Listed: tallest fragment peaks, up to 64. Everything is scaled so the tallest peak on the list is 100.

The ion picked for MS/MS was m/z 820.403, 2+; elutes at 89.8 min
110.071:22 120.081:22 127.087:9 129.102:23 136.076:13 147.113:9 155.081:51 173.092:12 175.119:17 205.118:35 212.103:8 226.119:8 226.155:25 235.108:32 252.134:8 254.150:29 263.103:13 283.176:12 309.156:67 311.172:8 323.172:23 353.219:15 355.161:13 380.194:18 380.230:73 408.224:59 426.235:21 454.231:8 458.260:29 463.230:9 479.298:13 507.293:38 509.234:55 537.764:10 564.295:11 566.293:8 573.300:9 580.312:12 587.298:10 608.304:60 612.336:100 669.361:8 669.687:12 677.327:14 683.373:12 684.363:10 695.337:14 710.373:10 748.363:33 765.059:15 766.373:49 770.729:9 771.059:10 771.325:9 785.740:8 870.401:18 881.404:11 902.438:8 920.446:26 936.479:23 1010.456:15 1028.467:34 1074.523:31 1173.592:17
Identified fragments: y7 = 612.336, int(PGPG) = 309.156, int(PGPGV) = 408.224, int(PGPAGE) = 509.234, int(PGPGVV) = 507.293, y2 = 205.118, b11 = 1028.467, a2 = 235.108, y5 = 458.260, int(PGV) = 254.150, int(PGPA) = 323.172, imm. F = 120.081, b9 = 870.401, int(PGPAG) = 380.194, int(PGVV) = 353.219, b11-H2O = 1010.456, b2 = 263.103, int(PAGE) = 355.161, y8 = 683.373, b8 = 771.325, int(GPG) = 212.103, int(PAGEV) = 454.231, int(PGP) = 252.134, int(GPGV) = 311.172, int(GPA) = 226.119
Sequence: DFPGPAGEVSAPGPGVVS
Posterior probability: 0.90
Mods: none
Molecular formula: C73H110N18O25
Monoisotopic mass: 1638.7890 Da
Explained intensity: 48%
Protein: Protein 4.1 (EPB41L2, A0A3Q1LWK1)
Cleavage: one end was not made by the enzyme
Order taken from the database: D1-F2, P3-E8, P12-G13, P14-V16, V17-S18

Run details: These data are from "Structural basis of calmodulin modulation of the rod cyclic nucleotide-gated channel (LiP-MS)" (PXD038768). Sample species: Bos taurus. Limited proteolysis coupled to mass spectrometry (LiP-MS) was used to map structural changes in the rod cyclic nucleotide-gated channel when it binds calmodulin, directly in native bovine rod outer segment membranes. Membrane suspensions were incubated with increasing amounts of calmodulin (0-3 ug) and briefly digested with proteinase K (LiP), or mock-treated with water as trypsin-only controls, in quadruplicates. Enzyme: trypsin. Fragmentation: HCD; instrument: Orbitrap Exploris 480.